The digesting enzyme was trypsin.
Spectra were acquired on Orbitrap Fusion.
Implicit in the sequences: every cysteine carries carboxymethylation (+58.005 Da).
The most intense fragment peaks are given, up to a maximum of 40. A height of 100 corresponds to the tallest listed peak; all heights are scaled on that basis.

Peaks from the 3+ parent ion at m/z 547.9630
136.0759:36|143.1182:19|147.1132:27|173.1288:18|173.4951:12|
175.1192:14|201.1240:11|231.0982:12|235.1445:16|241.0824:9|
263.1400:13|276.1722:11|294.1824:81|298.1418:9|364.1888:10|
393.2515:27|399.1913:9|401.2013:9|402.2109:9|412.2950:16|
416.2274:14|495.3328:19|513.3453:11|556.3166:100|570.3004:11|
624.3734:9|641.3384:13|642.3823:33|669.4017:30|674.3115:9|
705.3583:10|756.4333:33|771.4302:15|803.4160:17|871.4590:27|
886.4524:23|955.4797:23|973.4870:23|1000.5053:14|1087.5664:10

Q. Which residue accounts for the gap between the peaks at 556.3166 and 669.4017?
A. They sit 113.0851 apart, and that matches leucine or isoleucine (L/I) (residue mass 113.0841).

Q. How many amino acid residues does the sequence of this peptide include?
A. 14 residues long.

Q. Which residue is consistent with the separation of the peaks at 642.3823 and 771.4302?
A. A residue mass of 129.0426, that of glutamate (E), matches the observed gap of 129.0479.

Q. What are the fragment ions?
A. y1 at 147.1132, y2 at 294.1824, y3 at 393.2515, y4 at 556.3166, y5 at 669.4017, y6 at 756.4333, y7 at 871.4590, y8 at 1000.5053, b4 at 412.2950, b5 at 513.3453, b6 at 642.3823, b7 at 771.4302, b8 at 886.4524, b9 at 973.4870, y2-H2O at 276.1722, b5-H2O at 495.3328, b6-H2O at 624.3734, b9-H2O at 955.4797, int SI-CO at 173.1288, int SI at 201.1240, int TE at 231.0982, int YV-CO at 235.1445, int YV at 263.1400, int SIY at 364.1888, Imm-Y at 136.0759

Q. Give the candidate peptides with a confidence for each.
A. KLGLTEEDSIYVFK (prob. 99%)

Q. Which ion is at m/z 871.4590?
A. m/z 871.4590 is identified as y7, representing the last 7 residues (DSIYVFK), charge 1+.